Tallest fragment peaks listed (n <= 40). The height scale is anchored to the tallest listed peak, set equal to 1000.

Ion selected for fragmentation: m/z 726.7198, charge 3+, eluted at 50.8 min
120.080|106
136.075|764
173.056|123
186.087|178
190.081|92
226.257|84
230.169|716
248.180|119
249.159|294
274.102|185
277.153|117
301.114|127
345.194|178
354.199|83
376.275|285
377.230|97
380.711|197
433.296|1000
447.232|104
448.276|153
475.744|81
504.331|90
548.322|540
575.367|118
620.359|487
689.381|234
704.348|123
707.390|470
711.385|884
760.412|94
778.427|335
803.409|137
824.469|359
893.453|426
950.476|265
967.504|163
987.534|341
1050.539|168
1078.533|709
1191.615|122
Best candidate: (+229.16)-FATASADGQIYIYDGK(+229.16) (0.99)
Modified residues: a TMT 6/10/11-plex tag on the N-terminus and a TMT 6/10/11-plex tag on K16
Bond coverage: 13 of 15
Measured neutral mass: 2177.138 Da
Order taken from the database: F1-A2, T3-A4
What each peak is:
mz,ion
433.296,y2
711.385,y4
136.075,Imm-Y
230.169,intact tag
1078.533,b9
548.322,y3
620.359,b4
707.390,b5
893.453,b7
824.469,y5
987.534,y6
778.427,b6
249.159,int. IY-CO
376.275,y1
950.476,b8
689.381,b5-H2O
274.102,int. SAD
186.087,int. GQ
1050.539,a9
448.276,b2
301.114,int. DGQ
173.056,int. DG
1191.615,b10
277.153,int. IY
120.080,Imm-F
760.412,b6-H2O

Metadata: The analysed material came from Homo sapiens. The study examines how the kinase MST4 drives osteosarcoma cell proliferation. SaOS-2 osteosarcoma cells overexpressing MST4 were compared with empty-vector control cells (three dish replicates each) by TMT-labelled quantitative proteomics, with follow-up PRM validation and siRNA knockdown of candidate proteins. Sample conditions: strain: SaOS-2; material: osteosarcoma cells; tmt mix: MST4 overexpression and empty vector control, three replicates each. Digestion protease: trypsin. Instrument = Orbitrap Fusion; fragmentation = HCD.